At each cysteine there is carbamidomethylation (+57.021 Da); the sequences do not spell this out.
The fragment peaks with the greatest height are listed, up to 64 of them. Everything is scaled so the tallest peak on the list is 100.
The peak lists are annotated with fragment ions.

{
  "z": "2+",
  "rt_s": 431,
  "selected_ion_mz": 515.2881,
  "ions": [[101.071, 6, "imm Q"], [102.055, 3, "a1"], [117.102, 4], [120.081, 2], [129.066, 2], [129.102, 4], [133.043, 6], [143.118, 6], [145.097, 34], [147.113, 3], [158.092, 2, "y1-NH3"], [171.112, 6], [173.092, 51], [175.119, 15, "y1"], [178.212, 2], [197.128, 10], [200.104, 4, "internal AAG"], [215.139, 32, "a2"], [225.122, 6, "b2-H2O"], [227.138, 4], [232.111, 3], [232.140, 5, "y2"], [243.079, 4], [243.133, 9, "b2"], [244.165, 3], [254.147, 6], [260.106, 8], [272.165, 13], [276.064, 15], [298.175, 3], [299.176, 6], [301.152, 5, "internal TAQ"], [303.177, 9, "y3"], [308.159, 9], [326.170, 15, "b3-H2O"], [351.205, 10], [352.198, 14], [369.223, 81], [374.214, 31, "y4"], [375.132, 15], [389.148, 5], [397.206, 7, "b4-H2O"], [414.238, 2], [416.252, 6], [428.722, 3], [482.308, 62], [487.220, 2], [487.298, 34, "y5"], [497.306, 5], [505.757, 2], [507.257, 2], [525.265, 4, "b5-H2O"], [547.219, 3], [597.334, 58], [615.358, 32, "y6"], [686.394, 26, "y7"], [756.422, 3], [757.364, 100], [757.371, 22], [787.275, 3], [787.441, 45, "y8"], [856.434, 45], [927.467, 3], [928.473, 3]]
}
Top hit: ELTAQIAAGR [99%]
Modified residues: none
Molecular formula: C43H76N14O15
Calculated monoisotopic mass: 1028.5615 Da
Cleavages seen: 8 of 9
Neutral mass: 1028.562 Da

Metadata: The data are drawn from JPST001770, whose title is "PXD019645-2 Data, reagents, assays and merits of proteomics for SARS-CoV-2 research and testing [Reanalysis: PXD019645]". Digestion of the proteins employed trypsin. Instrument | Orbitrap Fusion Lumos.